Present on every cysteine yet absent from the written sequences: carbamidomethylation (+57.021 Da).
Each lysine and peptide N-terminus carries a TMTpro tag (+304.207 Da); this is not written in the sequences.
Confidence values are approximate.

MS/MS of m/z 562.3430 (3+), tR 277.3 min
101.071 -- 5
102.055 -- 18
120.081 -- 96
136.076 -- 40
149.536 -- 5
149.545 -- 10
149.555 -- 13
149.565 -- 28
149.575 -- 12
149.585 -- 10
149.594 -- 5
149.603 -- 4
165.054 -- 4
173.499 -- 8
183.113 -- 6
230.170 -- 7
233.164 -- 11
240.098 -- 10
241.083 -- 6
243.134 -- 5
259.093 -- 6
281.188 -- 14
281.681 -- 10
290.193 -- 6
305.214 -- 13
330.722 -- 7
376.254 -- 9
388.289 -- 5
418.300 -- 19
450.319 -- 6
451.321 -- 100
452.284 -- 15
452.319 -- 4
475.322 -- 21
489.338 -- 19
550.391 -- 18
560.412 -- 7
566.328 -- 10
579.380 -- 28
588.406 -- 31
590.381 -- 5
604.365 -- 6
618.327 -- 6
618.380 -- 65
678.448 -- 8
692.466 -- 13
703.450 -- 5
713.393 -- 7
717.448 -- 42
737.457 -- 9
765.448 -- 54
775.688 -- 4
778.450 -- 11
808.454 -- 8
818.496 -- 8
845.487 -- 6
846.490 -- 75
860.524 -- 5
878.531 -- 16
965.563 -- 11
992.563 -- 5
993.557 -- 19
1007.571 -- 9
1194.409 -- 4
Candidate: LGLEEFLQK (near certain, 99%)
Modifications: only the fixed ones | Theoretical neutral mass: 1684.0057 Da | Explained intensity: 51% | Cleavages seen: 8 of 8 | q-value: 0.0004 | Protein match: Formin-like protein 3 (Fmnl3, Q6ZPF4) | Location: 350-358 | Order taken from the database: none
Identified fragments: 451.321: y1; 120.081: imm. F; 846.490: b5; 717.448: b4; 588.406: b3; 579.380: y2; 475.322: b2; 418.300: b1; 993.557: b6; 102.055: imm. E; 305.214: cleaved tag; 692.466: y3; 965.563: a6; 281.681: y2-17^2+; 818.496: a5; 560.412: a3; 259.093: internal-EE; 241.083: internal-EE-18; 290.193: y2^2+; 101.071: imm. Q; 243.134: internal-LE

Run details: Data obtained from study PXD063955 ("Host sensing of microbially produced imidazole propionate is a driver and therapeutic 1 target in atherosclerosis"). Sample origin: Mus musculus. Proteins were cut into peptides with trypsin. Acquired on Orbitrap Fusion with HCD.